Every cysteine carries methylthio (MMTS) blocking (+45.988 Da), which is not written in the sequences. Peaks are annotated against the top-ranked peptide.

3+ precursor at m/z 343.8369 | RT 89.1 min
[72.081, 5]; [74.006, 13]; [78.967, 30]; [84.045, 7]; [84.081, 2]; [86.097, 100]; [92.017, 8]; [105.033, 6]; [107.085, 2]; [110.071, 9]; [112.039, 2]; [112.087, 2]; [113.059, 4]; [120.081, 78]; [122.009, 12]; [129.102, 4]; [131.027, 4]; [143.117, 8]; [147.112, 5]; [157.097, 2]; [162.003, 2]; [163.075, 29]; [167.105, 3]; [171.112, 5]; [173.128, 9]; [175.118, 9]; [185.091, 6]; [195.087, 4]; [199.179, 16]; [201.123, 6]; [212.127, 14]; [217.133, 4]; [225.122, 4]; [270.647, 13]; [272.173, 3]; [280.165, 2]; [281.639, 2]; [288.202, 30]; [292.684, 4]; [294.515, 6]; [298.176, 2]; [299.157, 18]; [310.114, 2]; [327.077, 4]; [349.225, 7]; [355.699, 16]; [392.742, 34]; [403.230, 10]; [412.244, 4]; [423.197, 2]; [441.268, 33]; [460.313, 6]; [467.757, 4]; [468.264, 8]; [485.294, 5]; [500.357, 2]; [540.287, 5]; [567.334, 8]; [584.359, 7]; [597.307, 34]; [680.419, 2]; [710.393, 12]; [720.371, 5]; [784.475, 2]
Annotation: y1 = 175.118, y2 = 288.202, y3 = 403.230, y4 = 540.287, y4^2 = 270.647, y5 = 597.307, y5^2 = 299.157, y6 = 710.393, y6^2 = 355.699, y7^2 = 412.244, a1 = 122.009, int. GHD = 310.114, int. LGHD = 423.197, immonium L/I = 86.097, immonium H = 110.071, immonium R-NH3 = 112.087
Proposed sequence: CGLLGHDLR [firm, 99%]
Modified residues: only the fixed ones
Formula: C42H72N14O12S2
Error: -0.7 ppm
Matched intensity: 39%
Species: Saccharomyces cerevisiae
Observed mass: 1028.489 Da
Residues the ladder does not order: C1-G2

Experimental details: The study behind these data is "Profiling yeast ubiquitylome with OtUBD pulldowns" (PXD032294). Taxon: Saccharomyces cerevisiae. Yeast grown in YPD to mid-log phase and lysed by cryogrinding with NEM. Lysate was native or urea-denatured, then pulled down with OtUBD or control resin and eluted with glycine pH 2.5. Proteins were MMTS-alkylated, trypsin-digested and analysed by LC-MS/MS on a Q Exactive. Conditions of this sample: material: whole cell lysate, affinity pulldown eluate; medium: YPD; time: mid-exponential phase. Proteins were digested with trypsin. The mass spectrometer used for acquisition was Q Exactive.